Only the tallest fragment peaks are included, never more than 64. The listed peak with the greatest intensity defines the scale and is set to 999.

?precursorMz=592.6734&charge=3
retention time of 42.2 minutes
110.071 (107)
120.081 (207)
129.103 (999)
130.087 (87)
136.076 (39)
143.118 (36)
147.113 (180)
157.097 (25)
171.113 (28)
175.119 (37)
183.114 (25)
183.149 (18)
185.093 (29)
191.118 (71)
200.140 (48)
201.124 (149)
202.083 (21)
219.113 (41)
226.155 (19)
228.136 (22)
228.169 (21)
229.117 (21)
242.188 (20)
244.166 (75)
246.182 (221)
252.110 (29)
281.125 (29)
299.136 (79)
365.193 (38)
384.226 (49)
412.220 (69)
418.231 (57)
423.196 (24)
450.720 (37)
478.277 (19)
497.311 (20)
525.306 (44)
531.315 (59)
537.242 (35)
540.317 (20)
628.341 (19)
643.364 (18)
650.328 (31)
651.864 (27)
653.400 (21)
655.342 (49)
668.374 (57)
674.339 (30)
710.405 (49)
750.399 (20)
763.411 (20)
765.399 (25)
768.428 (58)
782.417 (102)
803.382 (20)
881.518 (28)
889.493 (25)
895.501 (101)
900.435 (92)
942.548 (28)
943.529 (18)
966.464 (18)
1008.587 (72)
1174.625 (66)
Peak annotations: 110.071 -> H immonium | 129.103 -> y1-H2O+ | 130.087 -> y1-NH3+ | 147.113 -> y1+ | 201.124 -> a2+ | 228.169 -> y2-H2O+ | 229.117 -> b2+ | 246.182 -> y2+ | 281.125 -> internal-PSN-H2O | 299.136 -> internal-PSN | 365.193 -> internal-INH | 412.220 -> internal-PSNL | 418.231 -> y4+ | 423.196 -> internal-HIGD | 478.277 -> internal-LINH | 525.306 -> internal-PSNLL | 531.315 -> y5+ | 655.342 -> b6+ | 668.374 -> y6+ | 710.405 -> y13++ | 768.428 -> b7+ | 782.417 -> y7+ | 881.518 -> b8+ | 895.501 -> y8+ | 1008.587 -> y9+
Best hit: DLKPSNLLINHIGDVK
Certainty: very high
Modifications: none
Calculated mass: 1774.9941 Da
Precursor error: +2.4 ppm
Share of listed intensity explained: 66%
Bonds covered: 11 of 15
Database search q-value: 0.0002

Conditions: The proteins underwent trypsin digestion. MS2 fragmentation method: HCD.